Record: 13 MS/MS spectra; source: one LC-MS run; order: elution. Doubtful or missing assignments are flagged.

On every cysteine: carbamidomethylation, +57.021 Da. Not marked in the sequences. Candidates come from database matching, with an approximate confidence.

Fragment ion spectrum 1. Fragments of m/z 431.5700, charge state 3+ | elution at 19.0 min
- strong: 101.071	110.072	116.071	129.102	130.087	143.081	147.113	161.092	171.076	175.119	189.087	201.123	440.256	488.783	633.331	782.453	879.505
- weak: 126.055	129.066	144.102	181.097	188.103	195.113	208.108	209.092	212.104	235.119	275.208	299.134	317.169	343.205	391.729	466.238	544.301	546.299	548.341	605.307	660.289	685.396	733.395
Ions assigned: 101.07 = Q immonium, 110.07 = H immonium, 129.10 = y(1)-H2O+, 130.09 = y(1)-NH3+, 147.11 = y(1)+, 161.09 = a(2)+, 171.08 = b(2)-H2O+, 189.09 = b(2)+, 195.11 = int. PP, 235.12 = int. PH, 275.21 = y(2)+, 299.13 = b(3)-H2O+, 343.21 = y(6)++, 391.73 = y(7)++, 440.26 = y(8)++, 488.78 = y(9)++, 544.30 = y(10)-NH3++, 548.34 = y(5)+, 605.31 = int. PPHSSV, 685.40 = y(6)+, 782.45 = y(7)+, 879.51 = y(8)+
Candidate: STQPPPHSSVKK (very high)
Elemental formula: C56H93N17O18; Matched intensity: 63%; Order taken from the database: S1-T2, S8-V10

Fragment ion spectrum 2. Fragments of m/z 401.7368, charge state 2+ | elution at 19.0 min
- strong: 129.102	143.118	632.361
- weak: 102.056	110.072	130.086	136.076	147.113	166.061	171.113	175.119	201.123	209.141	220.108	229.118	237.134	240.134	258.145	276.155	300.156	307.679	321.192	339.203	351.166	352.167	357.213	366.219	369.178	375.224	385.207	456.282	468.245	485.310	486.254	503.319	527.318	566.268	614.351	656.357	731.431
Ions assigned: 102.06 = E immonium, 129.10 = y(1)-H2O+, 130.09 = y(1)-NH3+, 143.12 = a(2)+, 147.11 = y(1)+, 171.11 = b(2)+, 201.12 = int. VE-CO, 229.12 = int. VE, 258.15 = y(2)-H2O+, 276.16 = y(2)+, 300.16 = b(3)+, 307.68 = y(5)-H2O++, 357.21 = y(3)-H2O+, 366.22 = y(6)++, 375.22 = y(3)+, 456.28 = int. VEKV, 485.31 = y(4)-H2O+, 486.25 = int. EKVE, 503.32 = y(4)+, 527.32 = b(5)+, 614.35 = y(5)-H2O+, 632.36 = y(5)+, 656.36 = b(6)+, 731.43 = y(6)+
Candidate: AVEKVEK (very high)
Elemental formula: C35H63N9O12; Matched intensity: 76%; Order taken from the database: none

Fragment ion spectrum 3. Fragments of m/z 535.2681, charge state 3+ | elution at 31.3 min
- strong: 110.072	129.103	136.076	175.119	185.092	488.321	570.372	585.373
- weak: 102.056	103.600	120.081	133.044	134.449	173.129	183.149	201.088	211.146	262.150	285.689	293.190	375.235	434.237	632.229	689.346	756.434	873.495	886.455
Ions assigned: 110.07 = H immonium, 133.04 = C(cam) immonium, 136.08 = Y immonium, 175.12 = y(1)+, 183.15 = int. PL-CO, 211.15 = int. PL, 262.15 = y(2)+, 293.19 = y(5)++, 375.24 = y(3)+, 488.32 = y(4)+, 585.37 = y(5)+, 632.23 = b(5)+, 873.50 = y(7)+
Candidate: YDDHTVCKPLISR (very high)
Elemental formula: C69H110N20O22S; Matched intensity: 55%; Order taken from the database: Y1-T5, C7-K8

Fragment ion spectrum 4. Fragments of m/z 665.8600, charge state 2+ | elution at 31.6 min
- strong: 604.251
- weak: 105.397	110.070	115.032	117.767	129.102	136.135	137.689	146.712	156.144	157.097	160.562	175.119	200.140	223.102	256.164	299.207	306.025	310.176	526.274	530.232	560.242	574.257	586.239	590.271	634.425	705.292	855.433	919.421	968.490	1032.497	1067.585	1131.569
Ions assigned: 175.12 = y(1)+, 200.14 = b(2)+, 299.21 = b(3)+, 526.27 = y(5)-CH4SO+, 590.27 = y(5)+, 705.29 = y(6)+, 919.42 = y(8)+, 1032.50 = y(9)+, 1067.59 = y(10)-CH4SO+, 1131.57 = y(10)+
Candidate: AKVLTLDGM[Oxidation]NPR (high)
Elemental formula: C56H99N17O18S; Matched intensity: 18%; Order taken from the database: A1-K2, T5-L6, G8-P11

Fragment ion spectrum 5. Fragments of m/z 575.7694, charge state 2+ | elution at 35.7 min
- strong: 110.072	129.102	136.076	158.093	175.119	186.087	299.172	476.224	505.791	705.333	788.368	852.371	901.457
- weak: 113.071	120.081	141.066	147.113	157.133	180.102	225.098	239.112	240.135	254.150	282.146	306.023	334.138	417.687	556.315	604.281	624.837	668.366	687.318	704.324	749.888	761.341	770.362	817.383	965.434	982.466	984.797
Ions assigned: 158.09 = a(2)+, 175.12 = y(1)+, 186.09 = b(2)+, 282.15 = b(3)-NH3+, 299.17 = b(3)+, 417.69 = y(6)-H2O++, 476.22 = y(3)+, 604.28 = y(4)+, 687.32 = y(5)-H2O+, 705.33 = y(5)+, 788.37 = y(6)-CH4SO+, 852.37 = y(6)+, 901.46 = y(7)-CH4SO+, 965.43 = y(7)+
Candidate: NAIM[Oxidation]TQWDR (very high)
Elemental formula: C48H75N15O16S; Matched intensity: 62%; Order taken from the database: N1-A2, W7-D8

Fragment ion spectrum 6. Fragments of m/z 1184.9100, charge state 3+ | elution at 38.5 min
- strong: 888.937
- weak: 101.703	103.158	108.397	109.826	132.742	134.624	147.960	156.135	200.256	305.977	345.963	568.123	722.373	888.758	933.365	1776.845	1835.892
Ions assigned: 888.94 = y(14)++, 1776.85 = b(15)+
Candidate: LCDILDANVNVIYICSHHMNDELVLYYKK (low)

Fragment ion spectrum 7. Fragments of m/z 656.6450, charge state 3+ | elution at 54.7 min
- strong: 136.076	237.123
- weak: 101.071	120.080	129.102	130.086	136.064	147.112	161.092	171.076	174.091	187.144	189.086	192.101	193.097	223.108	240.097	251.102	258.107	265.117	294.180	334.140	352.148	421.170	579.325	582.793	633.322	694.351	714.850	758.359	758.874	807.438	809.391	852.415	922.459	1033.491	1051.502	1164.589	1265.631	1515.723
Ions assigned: 120.08 = F immonium, 129.10 = y(1)-H2O+, 130.09 = y(1)-NH3+, 136.08 = Y immonium, 147.11 = y(1)+, 161.09 = int. ST-CO, 171.08 = int. ST-H2O, 189.09 = int. ST, 223.11 = int. YS-CO, 237.12 = a(2)+, 251.10 = int. YS, 265.12 = b(2)+, 294.18 = y(2)+, 334.14 = b(3)-H2O+, 352.15 = b(3)+, 579.33 = y(4)+, 582.79 = y(9)++, 633.32 = y(10)++, 694.35 = y(5)+, 714.85 = y(11)++, 758.36 = y(12)++, 807.44 = y(6)+, 852.42 = y(14)++, 922.46 = y(7)+, 1033.49 = y(8)-H2O+, 1051.50 = y(8)+, 1164.59 = y(9)+, 1265.63 = y(10)+, 1515.72 = y(12)+
Candidate: TYSTSYTLEDLDREFK (very high)
Elemental formula: C87H130N20O32; Matched intensity: 87%; Order taken from the database: T1-Y2, R13-E14

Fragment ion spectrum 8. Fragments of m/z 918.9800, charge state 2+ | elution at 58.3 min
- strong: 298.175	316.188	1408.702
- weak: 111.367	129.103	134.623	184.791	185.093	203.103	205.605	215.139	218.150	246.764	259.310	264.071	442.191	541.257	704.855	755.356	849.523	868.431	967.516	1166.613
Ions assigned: 129.10 = y(1)-H2O+, 185.09 = b(2)-H2O+, 203.10 = b(2)+, 215.14 = int. TL, 218.15 = y(2)+, 298.18 = b(3)-H2O+, 316.19 = b(3)+, 442.19 = int. PSGAE, 704.86 = y(14)++, 755.36 = y(7)+, 868.43 = y(8)+, 967.52 = y(9)+, 1408.70 = y(14)+
Candidate: TTLLPSGAEVLSYSEAAK (high)
Elemental formula: C81H133N19O29; Matched intensity: 78%; Order taken from the database: P5-E9, S12-A16, A17-K18

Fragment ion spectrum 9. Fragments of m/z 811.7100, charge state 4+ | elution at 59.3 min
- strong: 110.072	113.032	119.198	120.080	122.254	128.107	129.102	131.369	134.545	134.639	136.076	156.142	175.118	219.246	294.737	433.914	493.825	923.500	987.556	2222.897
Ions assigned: no ion series assigned
Candidate: unidentified

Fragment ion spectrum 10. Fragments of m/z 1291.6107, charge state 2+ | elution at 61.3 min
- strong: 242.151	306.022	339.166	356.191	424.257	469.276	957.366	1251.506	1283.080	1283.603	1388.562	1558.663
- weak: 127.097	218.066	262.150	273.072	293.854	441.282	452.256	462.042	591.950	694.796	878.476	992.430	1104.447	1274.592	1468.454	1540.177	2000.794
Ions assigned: 242.15 = b(2)+, 262.15 = y(2)+, 339.17 = b(3)-NH3+, 356.19 = b(3)+, 441.28 = a(4)+, 452.26 = b(4)-NH3+, 469.28 = b(4)+, 694.80 = y(10)++, 878.48 = b(8)-NH3+, 957.37 = y(7)+, 992.43 = y(16)-NH3++, 1104.45 = y(8)+, 1251.51 = y(9)+, 1283.08 = precursor-NH3++, 1388.56 = y(10)+, 1558.66 = y(12)+
Candidate: QLNIIQNAEAVHFFCNYEESR (high)
Elemental formula: C113H168N32O36S; Matched intensity: 66%; Order taken from the database: Q1-L2, I5-E9, A10-V11, C15-E19, S20-R21

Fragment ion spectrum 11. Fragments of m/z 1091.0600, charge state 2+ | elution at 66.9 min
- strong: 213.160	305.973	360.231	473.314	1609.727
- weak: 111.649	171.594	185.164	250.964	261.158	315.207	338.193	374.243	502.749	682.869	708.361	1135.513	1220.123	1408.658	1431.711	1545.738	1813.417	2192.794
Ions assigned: 185.16 = a(2)+, 213.16 = b(2)+, 261.16 = int. IF, 360.23 = b(3)+, 374.24 = int. IFL, 473.31 = b(4)+, 708.36 = y(6)+, 1408.66 = y(13)+, 1545.74 = y(15)-CH4SO+, 1609.73 = y(15)+
Candidate: VIFLVNSGSEANELAMLM[Oxidation]AR (low); else VIFLVNSGSEANELAM[Oxidation]LMAR (low)

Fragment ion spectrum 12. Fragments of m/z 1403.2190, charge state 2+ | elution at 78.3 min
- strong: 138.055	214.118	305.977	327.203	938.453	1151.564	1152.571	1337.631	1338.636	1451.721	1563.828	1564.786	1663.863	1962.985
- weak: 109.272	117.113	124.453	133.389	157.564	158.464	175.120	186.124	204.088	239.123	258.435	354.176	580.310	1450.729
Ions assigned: 175.12 = y(1)+, 186.12 = a(2)+, 214.12 = b(2)+, 327.20 = b(3)+, 580.31 = y(4)+, 938.45 = y(8)+, 1151.56 = y(10)+, 1152.57 = y(10)+ M+1, 1337.63 = y(11)+, 1338.64 = y(11)+ M+1, 1450.73 = y(12)+, 1451.72 = y(12)+ M+1, 1563.83 = y(13)+
Candidate: NVLLSAGCDNVVLIWNVGTAEELYR (high)
Elemental formula: C124H197N33O39S; Matched intensity: 61%; Order taken from the database: N1-V2, L4-V12, N16-V17, G18-E21, E22-Y24

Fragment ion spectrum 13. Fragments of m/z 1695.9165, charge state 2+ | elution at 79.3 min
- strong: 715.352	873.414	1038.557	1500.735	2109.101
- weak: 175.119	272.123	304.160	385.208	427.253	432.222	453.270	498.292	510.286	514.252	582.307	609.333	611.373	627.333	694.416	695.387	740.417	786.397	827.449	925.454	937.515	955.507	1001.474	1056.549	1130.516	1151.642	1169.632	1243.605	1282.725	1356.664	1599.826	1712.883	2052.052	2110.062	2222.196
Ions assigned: 175.12 = y(1)+, 272.12 = int. AEA, 304.16 = y(2)+, 385.21 = int. LAEA, 427.25 = b(4)+, 432.22 = y(3)+, 453.27 = int. PLEL, 498.29 = b(5)+, 611.37 = b(6)+, 715.35 = y(5)+, 740.42 = b(7)+, 786.40 = y(6)+, 827.45 = b(8)+, 873.41 = y(7)+, 955.51 = b(9)+, 1001.47 = y(8)+, 1038.56 = b(10)-H2O+, 1056.55 = b(10)+, 1130.52 = y(9)+, 1151.64 = b(11)-H2O+, 1169.63 = b(11)+, 1243.61 = y(10)+, 1282.73 = b(12)+, 1356.66 = y(11)+, 1500.74 = y(13)+, 1599.83 = y(14)+, 1712.88 = y(15)+, 2052.05 = y(18)+, 2109.10 = y(19)+, 2222.20 = y(20)+
Candidate: LLAEALESQTLLGPLELVGSLLEQSAPWQER (very high)
Elemental formula: C152H248N38O49; Matched intensity: 89%; Order taken from the database: L1-E4, P14-E16, G19-S20, P27-W28

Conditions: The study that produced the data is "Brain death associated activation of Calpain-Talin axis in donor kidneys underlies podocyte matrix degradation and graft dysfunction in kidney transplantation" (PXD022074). Sample source (organism): Homo sapiens. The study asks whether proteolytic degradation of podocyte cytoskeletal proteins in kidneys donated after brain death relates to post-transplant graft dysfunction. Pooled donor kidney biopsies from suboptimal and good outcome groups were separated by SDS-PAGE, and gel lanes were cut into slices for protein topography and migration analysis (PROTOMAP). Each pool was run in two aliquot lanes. Protease used: trypsin. Data were collected on Q Exactive HF.